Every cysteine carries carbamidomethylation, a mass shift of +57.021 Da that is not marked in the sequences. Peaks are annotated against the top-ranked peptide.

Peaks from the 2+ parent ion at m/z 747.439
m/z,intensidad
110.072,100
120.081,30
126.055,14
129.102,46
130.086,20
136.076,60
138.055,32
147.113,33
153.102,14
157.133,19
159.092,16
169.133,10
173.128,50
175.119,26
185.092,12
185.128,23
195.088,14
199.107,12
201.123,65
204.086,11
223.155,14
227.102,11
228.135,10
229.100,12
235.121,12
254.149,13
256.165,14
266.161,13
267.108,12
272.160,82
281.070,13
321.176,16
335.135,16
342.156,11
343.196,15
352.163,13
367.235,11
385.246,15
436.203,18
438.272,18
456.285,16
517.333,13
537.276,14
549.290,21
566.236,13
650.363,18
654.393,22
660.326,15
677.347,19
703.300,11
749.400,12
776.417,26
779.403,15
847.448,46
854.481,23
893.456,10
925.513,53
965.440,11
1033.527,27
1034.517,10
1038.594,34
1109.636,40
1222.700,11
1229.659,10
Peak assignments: 147.113 -> y1 | 517.333 -> y4 | 654.393 -> y5 | 854.481 -> y7 | 925.513 -> y8 | 1038.594 -> y9 | 1109.636 -> y10 | 1222.700 -> y11 | 201.123 -> b2 | 272.160 -> b3 | 385.246 -> b4 | 456.285 -> b5 | 129.102 -> y1-H2O | 130.086 -> y1-NH3 | 254.149 -> b3-H2O | 367.235 -> b4-H2O | 438.272 -> b5-H2O | 173.128 -> a2 | 157.133 -> LA-CO internal | 185.128 -> LA internal | 256.165 -> ALA internal | 266.161 -> HK internal | 267.108 -> EH internal | 110.072 -> H immonium
Suggested sequence: SLALAIAAEHKLEK, very high
Formula: C67H116N18O20 | Calculated monoisotopic mass: 1492.8613 Da | Explained intensity: 52% | Bond coverage: 9 of 13 | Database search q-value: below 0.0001 | Observed mass: 1492.863 Da
Likely co-fragmented peptide: YGNQWAVQLDSSK, charge 2, m/z 748.36; its peaks: 321.176 -> y3 | 335.135 -> b3 | 436.203 -> y4 | 549.290 -> y5 | 677.347 -> y6 | 776.417 -> y7 | 847.448 -> y8 | 1033.527 -> y9

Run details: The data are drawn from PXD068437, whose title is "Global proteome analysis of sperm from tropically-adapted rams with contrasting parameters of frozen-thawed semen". The sample under study is from Ovis aries. The sample: strain: hair sheep. Digest: trypsin. Mass spectrometer used: Q Exactive Plus.